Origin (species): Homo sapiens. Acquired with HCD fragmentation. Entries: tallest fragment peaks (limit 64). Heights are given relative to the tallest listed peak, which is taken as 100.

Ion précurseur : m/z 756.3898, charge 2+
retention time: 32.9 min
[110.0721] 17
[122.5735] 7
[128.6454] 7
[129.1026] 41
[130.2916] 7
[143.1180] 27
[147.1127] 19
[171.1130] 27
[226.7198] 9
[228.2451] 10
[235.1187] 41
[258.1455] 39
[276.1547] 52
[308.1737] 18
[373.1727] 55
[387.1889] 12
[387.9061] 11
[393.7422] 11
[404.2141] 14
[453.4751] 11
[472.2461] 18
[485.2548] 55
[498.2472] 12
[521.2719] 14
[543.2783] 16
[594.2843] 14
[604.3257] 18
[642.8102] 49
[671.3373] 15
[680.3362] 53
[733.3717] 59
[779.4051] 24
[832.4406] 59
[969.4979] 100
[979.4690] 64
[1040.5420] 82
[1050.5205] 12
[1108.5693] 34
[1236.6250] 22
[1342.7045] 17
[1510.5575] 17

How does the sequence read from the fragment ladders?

Precursor neutral mass is 1510.765 Da (m/z 756.3898, charge state 2+).

y ladder, starting at 19.018 for water plus a proton, read from the C-terminus:
y1 147.1127: +128.0949 = K
y2 276.1547: +129.0420 = E
y3 404.2141: +128.0594 = Q
y5 604.3257: +200.1116 = a gap (could be L/I + S, or T + V, in either order)
y6 733.3717: +129.0460 = E
y7 832.4406: +99.0689 = V
y8 969.4979: +137.0573 = H
y9 1040.5420: +71.0441 = A
From the last y ion to the intact peptide (MH+): 471.23 = a gap of unknown composition

From a start of one proton (1.007), the b ions read from the N-terminal end:
b2 171.1130: +170.1057 = a gap (could be A + V, or G + L/I, in either order)
b3 258.1455: +87.0325 = S
b4 373.1727: +115.0272 = D
b5 472.2461: +99.0734 = V
b6 543.2783: +71.0322 = A
b7 680.3362: +137.0579 = H
b8 779.4051: +99.0689 = V
b? 1108.5693: +329.1642 = a gap of unknown composition
b? 1236.6250: +128.0557 = Q
(MH+ - H2O) less the final b ion: 257.14 = a gap (could be E + K, or R + T, in either order)

These steps get as far as <170.1057>SDVAHVE<200.1116>QEK, leaving the gaps open.

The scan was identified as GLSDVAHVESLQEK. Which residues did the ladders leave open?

The gap of 170.1057 is GL, calculated 170.106.
The gap of 200.1116 is SL, calculated 200.116.
Total: 1510.763 Da calculated, 1510.765 Da from the precursor.

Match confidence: 99%
Matched peaks: [(110.0721, "H immonium"), (129.1026, "y1-18"), (143.1180, "a2"), (147.1127, "y1"), (171.1130, "b2"), (258.1455, "b3"), (276.1547, "y2"), (308.1737, "int. VAH"), (373.1727, "b4"), (387.1889, "y3-17"), (404.2141, "y3"), (472.2461, "b5"), (485.2548, "y8^2"), (498.2472, "b10^2"), (543.2783, "b6"), (604.3257, "y5"), (671.3373, "y12^2"), (680.3362, "b7"), (733.3717, "y6"), (779.4051, "b8"), (832.4406, "y7"), (969.4979, "y8"), (1040.5420, "y9"), (1108.5693, "b11"), (1236.6250, "b12")]